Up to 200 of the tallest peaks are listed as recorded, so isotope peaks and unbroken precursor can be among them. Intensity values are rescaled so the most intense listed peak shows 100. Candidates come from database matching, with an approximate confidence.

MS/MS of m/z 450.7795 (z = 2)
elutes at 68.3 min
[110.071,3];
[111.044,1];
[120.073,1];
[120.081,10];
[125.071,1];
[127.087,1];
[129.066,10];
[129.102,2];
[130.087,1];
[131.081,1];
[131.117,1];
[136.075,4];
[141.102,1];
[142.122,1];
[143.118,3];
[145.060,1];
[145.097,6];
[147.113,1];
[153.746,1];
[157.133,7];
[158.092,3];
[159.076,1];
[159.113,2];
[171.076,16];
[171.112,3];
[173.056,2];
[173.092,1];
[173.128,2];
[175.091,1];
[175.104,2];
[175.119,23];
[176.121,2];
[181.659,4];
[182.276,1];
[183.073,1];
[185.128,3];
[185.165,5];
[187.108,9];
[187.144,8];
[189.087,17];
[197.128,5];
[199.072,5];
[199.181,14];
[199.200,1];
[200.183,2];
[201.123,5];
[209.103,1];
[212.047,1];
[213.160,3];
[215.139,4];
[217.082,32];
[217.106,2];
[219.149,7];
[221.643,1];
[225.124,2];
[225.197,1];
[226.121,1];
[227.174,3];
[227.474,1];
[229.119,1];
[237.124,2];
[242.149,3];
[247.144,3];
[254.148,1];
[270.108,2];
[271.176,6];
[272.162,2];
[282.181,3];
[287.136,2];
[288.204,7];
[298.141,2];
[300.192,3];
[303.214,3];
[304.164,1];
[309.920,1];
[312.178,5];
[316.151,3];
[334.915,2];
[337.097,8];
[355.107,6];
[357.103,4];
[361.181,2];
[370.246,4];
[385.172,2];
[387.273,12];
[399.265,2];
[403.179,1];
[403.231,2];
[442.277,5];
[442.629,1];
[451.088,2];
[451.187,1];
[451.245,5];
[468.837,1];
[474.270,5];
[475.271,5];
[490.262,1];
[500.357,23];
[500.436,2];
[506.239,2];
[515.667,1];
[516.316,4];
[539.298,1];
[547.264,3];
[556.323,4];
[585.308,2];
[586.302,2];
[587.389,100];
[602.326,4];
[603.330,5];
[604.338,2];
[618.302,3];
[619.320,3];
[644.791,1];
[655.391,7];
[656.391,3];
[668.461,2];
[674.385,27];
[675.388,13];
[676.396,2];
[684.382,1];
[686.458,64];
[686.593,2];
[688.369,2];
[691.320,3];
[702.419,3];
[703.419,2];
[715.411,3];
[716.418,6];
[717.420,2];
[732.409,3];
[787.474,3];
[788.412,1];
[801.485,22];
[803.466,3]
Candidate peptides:
1) LLSALVER, probability 90%
Modified residues: none
Molecular formula: C40H73N11O12
Precursor error: +0.5 ppm
Share of listed intensity explained: 14%
Backbone bonds with an ion: 6 of 7
Source protein: Cell division protein ZapE (Rv2670c, I6Y1G3)
Species: Mycobacterium tuberculosis
Order not shown by the fragments: S3-A4
Assignments:
| m/z | ion |
|---|---|
| 158.092 | y1-NH3+ |
| 175.119 | y1+ |
| 176.121 | y1+ M+1 |
| 199.181 | a2+ |
| 200.183 | a2+ M+1 |
| 227.174 | b2+ |
| 287.136 | y2-NH3+ |
| 304.164 | y2+ |
| 403.231 | y3+ |
| 516.316 | y4+ |
| 674.385 | y6+ |
| 675.388 | y6+ M+1 |
| 676.396 | y6+ M+2 |
| 787.474 | y7+ |

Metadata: The sample analysed here came from Mycobacterium tuberculosis H37Rv. Digestion of the proteins employed trypsin. Instrument used: Orbitrap Eclipse.